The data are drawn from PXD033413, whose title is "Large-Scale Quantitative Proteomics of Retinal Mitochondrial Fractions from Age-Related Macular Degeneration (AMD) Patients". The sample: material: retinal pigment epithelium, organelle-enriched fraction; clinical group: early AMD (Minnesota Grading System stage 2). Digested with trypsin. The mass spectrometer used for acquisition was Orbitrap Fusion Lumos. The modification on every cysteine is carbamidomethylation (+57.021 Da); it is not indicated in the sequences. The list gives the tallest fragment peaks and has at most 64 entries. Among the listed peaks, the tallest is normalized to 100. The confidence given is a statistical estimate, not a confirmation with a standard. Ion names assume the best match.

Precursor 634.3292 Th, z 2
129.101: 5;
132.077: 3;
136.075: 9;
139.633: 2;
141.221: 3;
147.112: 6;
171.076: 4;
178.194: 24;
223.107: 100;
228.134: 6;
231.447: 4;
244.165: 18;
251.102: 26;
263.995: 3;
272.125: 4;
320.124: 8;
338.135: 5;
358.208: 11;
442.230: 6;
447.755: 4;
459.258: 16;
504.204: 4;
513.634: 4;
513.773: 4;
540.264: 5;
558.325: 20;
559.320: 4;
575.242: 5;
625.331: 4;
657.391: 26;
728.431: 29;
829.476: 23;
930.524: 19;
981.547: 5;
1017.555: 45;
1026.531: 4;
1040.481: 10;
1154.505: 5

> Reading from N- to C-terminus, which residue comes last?
Residue: lysine (K).

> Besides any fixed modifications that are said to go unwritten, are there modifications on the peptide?
Modifications to report: none.

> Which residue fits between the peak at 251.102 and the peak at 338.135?
Gap of 87.033 observed, consistent with residue mass 87.032 for serine (S).

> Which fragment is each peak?
147.112 [y1 +K]; 244.165 [y2 +P]; 358.208 [y3 +N]; 459.258 [y4 +T]; 558.325 [y5 +V]; 657.391 [y6 +V]; 728.431 [y7 +A]; 829.476 [y8 +T]; 930.524 [y9 +T]; 1017.555 [y10 +S]; 251.102 [b2 +SY]; 338.135 [b3 +S]; 129.101 [y1-H2O]; 442.230 [y4-NH3]; 320.124 [b3-H2O]; 223.107 [a2]; 136.075 [imm Y]

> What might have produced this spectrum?
* SYSTTAVVTNPK, probability 99%

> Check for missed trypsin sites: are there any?
Zero missed sites.

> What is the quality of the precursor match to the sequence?
With a calculated m/z of 634.3301, the error comes to -1.4 ppm.